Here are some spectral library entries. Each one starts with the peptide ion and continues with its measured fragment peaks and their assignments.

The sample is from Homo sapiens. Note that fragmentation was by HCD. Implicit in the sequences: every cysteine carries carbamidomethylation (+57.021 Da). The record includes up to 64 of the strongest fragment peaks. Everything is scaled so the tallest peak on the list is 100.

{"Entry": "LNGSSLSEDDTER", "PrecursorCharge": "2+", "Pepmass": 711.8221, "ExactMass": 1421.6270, "peaks": [[851.342,100,"y(7)"],[1051.458,32,"y(9)"],[1195.520,31,"y(11)"],[520.239,27,"y(4)"],[964.429,25,"y(8)"],[635.267,23,"y(5)"],[405.212,23,"y(3)"],[764.307,23,"y(6)"],[1138.487,17,"y(10)"],[228.135,16,"b(2)"],[175.120,15,"y(1)"],[183.114,13],[406.170,11],[424.185,7],[327.166,7],[211.109,7,"b(2)-17"],[442.195,6,"b(5)-17"],[337.151,6],[570.261,5],[396.188,5],[285.156,5,"b(3)"],[732.373,4],[604.411,4],[267.147,4,"b(3)-18"],[172.073,4,"NG internal"],[309.158,3],[328.124,3],[388.162,3],[406.698,3],[129.103,3],[173.129,3],[418.853,3],[155.116,2],[131.539,2],[110.517,2]]}
Chance of being right: 99%

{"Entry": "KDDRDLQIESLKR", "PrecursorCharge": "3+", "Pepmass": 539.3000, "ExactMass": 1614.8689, "peaks": [[175.120,100,"y(1)"],[129.103,87],[503.335,85,"y(4)"],[632.379,79,"y(5)"],[301.062,65],[744.898,59,"y(12)^2+ iso1"],[745.460,46,"y(6)"],[744.397,40,"y(12)^2+"],[300.064,40],[127.087,38],[427.706,35,"b(7)-17^2+"],[299.065,32],[110.072,32],[687.386,30],[614.364,29,"y(5)-18"],[418.038,28],[284.011,17],[664.864,17],[854.401,14,"b(7)-17"],[628.306,13],[603.314,12],[686.888,12,"y(11)^2+"],[533.964,12],[726.347,12,"b(6)-17"],[147.114,11],[130.087,11],[474.273,11],[855.422,11],[743.351,11],[1313.683,11,"b(11)"],[313.026,11],[613.262,10,"b(5)-17"],[509.241,10],[871.428,10,"b(7)"],[416.305,10,"y(3)"],[284.050,10],[786.928,10],[303.215,10,"y(2)"],[1390.249,9],[281.056,9],[736.392,9],[129.111,9],[173.129,9],[744.550,8],[212.105,8],[298.154,8],[417.038,8],[283.051,8],[307.138,8,"b(5)-17^2+"],[226.120,8,"b(2)-18"],[387.161,7],[345.224,7],[282.055,7],[458.594,7],[326.867,7],[272.137,7,"DR internal"],[120.082,7],[129.067,6],[149.046,6],[129.095,6],[307.370,6],[242.151,6,"LQ internal"],[216.100,6],[201.089,6]]}
Chance of being right: 99%